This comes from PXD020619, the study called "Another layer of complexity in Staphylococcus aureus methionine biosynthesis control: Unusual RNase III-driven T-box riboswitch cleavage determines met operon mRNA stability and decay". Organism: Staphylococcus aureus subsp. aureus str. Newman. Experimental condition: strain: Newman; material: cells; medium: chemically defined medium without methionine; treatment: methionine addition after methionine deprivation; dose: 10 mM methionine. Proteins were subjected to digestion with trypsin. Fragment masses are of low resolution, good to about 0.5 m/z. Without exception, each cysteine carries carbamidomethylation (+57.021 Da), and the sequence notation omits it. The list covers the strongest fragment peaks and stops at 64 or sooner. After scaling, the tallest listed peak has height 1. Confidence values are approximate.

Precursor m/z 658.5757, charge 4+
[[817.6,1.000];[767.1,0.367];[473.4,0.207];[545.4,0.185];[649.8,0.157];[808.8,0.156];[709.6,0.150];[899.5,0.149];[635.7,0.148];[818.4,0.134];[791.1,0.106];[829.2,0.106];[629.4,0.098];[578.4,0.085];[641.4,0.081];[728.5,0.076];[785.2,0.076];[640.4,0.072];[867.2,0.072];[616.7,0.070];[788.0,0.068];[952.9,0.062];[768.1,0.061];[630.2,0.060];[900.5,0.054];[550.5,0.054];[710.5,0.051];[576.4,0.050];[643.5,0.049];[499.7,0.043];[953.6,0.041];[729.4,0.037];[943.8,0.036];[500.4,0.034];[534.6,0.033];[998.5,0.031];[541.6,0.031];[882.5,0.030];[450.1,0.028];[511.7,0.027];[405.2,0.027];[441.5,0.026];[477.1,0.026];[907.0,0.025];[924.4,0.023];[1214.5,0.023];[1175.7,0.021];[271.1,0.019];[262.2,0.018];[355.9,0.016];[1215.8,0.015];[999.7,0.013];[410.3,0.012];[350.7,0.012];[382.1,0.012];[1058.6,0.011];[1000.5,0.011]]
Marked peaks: 262.2 is y2, 576.4 is y5, 1175.7 is y10, 709.6 is y12++, 473.4 is y12+++, 767.1 is y13++, 817.6 is y14++, 545.4 is y14+++, 867.2 is y15++, 578.4 is y15+++, 635.7 is y17+++, 271.1 is b3, 629.4 is b6, 728.5 is b7, 899.5 is b9, 998.5 is b10, 550.5 is b11++, 1214.5 is b12, 907.0 is b17++, 791.1 is b22+++, 829.2 is b23+++, 882.5 is b9-NH3, 808.8 is y14-H2O++ or y14-NH3++, 729.4 is b7 isotope, 900.5 is b9 isotope, 999.7 is b10 isotope
Best hit: GNVKETVGNVTDNKNLENEGKEDK
Confidence: secure
Elemental formula: C107H179N33O44; Monoisotopic mass: 2630.2784 Da; Source protein: UPF0337 protein SAV0840 (SAV0840, Q99VG5); Organism: Staphylococcus aureus; Order not fixed by the main ion series: G1-V3, K4-T6, G8-N9, N13-K14, N15-E17, N18-E19, G20-E22